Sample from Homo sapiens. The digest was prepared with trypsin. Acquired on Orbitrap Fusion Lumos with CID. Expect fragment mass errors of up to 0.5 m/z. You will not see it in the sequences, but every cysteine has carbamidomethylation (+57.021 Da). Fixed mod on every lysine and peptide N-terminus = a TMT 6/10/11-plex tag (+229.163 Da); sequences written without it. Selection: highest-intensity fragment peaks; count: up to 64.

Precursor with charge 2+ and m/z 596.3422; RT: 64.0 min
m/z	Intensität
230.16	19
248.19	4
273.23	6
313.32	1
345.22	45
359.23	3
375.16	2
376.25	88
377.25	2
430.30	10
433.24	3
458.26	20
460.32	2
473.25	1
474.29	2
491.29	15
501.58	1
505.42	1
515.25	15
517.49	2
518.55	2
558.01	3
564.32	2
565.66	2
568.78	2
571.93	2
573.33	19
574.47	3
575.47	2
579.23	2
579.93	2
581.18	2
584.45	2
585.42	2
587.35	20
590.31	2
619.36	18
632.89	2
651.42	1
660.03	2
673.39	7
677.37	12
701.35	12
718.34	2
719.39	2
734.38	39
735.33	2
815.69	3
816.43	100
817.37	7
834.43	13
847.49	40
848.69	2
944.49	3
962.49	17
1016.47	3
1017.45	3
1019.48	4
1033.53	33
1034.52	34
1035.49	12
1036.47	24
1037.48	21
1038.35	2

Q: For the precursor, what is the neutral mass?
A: From (m/z − 1.00728) × 2 we get 1190.670 Da.

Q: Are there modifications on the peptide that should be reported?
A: No reportable modification.

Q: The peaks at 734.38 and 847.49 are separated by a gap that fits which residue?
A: The distance between the peaks is 113.11, which fits the residue mass of leucine or isoleucine (L/I), 113.08.

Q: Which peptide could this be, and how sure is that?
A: FPMELGIR 0.95

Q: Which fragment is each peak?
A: 345.22 -> y3, 847.49 -> b5, 734.38 -> b4, 458.26 -> y4, 230.16 -> y4++, 701.35 -> y6-NH3, 718.34 -> y6, 474.29 -> b2, 735.33 -> b4 M+1

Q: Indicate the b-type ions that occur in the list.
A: b2, b4 and b5.

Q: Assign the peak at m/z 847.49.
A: The ion b5 gives the peak at m/z 847.49; it corresponds to the first 5 residues (FPMEL), charge 1+.